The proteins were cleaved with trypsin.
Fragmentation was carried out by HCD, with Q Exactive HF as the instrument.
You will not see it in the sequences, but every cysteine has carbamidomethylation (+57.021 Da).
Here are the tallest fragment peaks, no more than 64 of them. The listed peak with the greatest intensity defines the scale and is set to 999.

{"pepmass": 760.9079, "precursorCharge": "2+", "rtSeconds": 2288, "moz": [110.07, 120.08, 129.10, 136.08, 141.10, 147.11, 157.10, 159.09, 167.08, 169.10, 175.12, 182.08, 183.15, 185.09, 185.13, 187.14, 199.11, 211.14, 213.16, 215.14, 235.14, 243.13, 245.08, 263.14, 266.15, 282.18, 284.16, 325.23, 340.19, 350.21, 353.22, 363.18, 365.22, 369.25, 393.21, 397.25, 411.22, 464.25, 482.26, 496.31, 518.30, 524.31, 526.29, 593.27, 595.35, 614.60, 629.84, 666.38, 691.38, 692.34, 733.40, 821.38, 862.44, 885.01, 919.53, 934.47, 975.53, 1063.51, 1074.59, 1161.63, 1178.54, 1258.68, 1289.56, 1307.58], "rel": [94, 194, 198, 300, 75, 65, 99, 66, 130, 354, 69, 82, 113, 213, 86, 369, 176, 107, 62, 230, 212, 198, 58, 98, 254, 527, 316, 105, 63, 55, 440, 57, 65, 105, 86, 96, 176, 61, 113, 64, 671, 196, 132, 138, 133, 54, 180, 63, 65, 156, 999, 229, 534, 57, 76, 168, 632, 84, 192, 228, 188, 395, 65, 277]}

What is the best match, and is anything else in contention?
YVPSVIEPSFGIGR
Confidence: 0.99

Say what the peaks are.
y7+ at 733.40, y9+ at 975.53, y8+ at 862.44, y12+ at 1258.68, internal VPS at 284.16, Imm-Y at 136.08, internal VPS-H2O at 266.15, y11+ at 1161.63, a2+ at 235.14, Imm-F at 120.08, y10+ at 1074.59, y12++ at 629.84, internal PSVIE at 526.29, b2+ at 263.14, internal PSVI at 397.25, y1+ at 175.12, internal IEP at 340.19

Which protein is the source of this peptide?
Glycine--tRNA ligase 1, mitochondrial (GRS1, P38088), residues 525 to 538.

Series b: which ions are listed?
b2.

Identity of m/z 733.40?
The signal at m/z 733.40 corresponds to y7+, namely the last 7 residues (PSFGIGR), charge 1+.

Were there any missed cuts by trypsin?
Missed cleavages: none.